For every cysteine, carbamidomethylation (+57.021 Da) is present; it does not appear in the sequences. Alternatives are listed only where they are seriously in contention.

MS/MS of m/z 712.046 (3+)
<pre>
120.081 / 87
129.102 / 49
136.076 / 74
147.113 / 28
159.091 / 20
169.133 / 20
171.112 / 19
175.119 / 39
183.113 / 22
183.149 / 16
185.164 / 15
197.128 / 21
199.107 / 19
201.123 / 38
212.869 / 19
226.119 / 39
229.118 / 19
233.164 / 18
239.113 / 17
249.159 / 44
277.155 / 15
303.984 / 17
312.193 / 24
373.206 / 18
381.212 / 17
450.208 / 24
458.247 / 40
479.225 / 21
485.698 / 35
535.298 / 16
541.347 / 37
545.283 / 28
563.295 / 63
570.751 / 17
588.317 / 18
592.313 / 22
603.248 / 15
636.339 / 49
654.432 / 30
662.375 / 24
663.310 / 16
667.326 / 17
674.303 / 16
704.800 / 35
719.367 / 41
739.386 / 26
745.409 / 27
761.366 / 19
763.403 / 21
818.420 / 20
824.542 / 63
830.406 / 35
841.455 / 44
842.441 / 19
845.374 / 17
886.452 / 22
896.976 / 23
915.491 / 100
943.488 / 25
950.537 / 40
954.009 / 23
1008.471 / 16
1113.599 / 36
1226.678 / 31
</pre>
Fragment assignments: y1 +R (175.119), y4 +YIH (588.317), y5 +M (719.367), y6 +V (818.420), y7 +P (915.491), y7++ (458.247), b2 +LY (277.155), b6 (763.403), b6-H2O (745.409), b6-H2O++ (373.206), a2 (249.159), imm(F) (120.081), imm(Y) (136.076)
Candidates, best first:
#1 LYPFKNDEVLPVMYIHR | 0.90
Chemical formula: C101H152N24O25S | Calculated monoisotopic mass: 2133.1081 Da | Share of listed intensity explained: 29% | Bond coverage: 7 of 16 | Observed mass: 2133.116 Da | Order taken from the database: L1-Y2, P3-N6, D7-L10, Y14-H16
Likely also present: TPLYSQLLQAYK [z=2] - y1 (147.113), b2 (199.107), b3 (312.193), y3 (381.212), y8 (950.537), y9 (1113.599), y10 (1226.678)

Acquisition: The material is from Homo sapiens. Cells lysed in 8 M urea, reduced, alkylated with iodoacetamide, trypsin digested, C18 desalted; nanoLC on C18 column, Q Exactive HF-X, positive DDA top 40 HCD, m/z 350-1500, label-free. Sample details: run type: blank. Protein cleavage by trypsin. Method used for fragmentation: HCD.